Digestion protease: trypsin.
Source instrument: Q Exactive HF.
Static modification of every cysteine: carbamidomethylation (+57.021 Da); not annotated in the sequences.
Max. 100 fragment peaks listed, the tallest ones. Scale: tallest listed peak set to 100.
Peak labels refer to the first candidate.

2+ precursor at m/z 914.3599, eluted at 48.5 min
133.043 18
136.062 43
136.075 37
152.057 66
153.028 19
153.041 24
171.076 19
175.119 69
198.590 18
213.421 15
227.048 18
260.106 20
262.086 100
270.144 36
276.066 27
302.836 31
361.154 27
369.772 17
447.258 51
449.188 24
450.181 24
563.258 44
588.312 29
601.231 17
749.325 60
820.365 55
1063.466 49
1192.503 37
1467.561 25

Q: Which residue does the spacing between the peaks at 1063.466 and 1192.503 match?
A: The separation is 129.037, consistent with glutamate (E) at residue mass 129.043.

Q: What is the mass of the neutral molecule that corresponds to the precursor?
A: A neutral mass of 1826.705 Da follows from (m/z − 1.00728) × 2.

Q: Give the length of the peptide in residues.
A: The peptide is 15 residues long.

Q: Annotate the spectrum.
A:
| m/z | ion |
|---|---|
| 133.043 | C(cam) immonium |
| 175.119 | y1+ |
| 260.106 | internal CV |
| 262.086 | b2+ |
| 276.066 | internal CD |
| 361.154 | b3+ |
| 450.181 | y3+ |
| 563.258 | y4+ |
| 749.325 | y6+ |
| 820.365 | y7+ |
| 1063.466 | y9+ |
| 1192.503 | y10+ |
| 1467.561 | y12+ |

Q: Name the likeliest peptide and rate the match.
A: TCVCDEGWAGELCDR
Assignment confidence: confident
Next best: none found

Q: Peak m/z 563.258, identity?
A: The identity of the m/z 563.258 peak is y4+: the last 4 residues (LCDR), charge 1+.

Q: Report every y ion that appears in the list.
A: y1, y3, y4, y6, y7, y9, y10 and y12.

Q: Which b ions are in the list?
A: b2 and b3.

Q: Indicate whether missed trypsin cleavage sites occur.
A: The peptide contains none.